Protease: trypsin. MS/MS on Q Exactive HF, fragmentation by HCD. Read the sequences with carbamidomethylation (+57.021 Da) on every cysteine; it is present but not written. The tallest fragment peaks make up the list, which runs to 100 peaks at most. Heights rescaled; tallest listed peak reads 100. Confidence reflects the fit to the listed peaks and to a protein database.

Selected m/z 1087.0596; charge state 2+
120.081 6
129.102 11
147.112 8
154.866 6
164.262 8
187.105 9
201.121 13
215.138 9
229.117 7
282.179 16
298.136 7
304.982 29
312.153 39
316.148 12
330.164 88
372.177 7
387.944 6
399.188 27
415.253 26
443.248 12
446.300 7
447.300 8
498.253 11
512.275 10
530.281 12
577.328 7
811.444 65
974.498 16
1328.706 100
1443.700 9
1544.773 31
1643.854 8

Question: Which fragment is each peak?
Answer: y1-H2O = 129.102 | y1 = 147.112 | int(SV) = 187.105 | int(IS) = 201.121 | b2 = 215.138 | int(DI) = 229.117 | int(DIS-H2O) = 298.136 | b3-H2O = 312.153 | int(DIS) = 316.148 | b3 = 330.164 | a4 = 415.253 | b4 = 443.248 | y4 = 446.300 | b5-H2O = 512.275 | b5 = 530.281 | y5 = 577.328 | y7 = 811.444 | y8 = 974.498 | y11 = 1328.706 | y13 = 1544.773 | y14 = 1643.854

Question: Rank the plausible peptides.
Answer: LTDISVTDPEKYPHMLSVK - confident

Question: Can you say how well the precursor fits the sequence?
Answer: Calc. m/z 1087.0641, error -4.1 ppm.

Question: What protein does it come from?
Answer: U6 snRNA-associated Sm-like protein LSm2 (Lsm2, O35900), residues 40 to 58.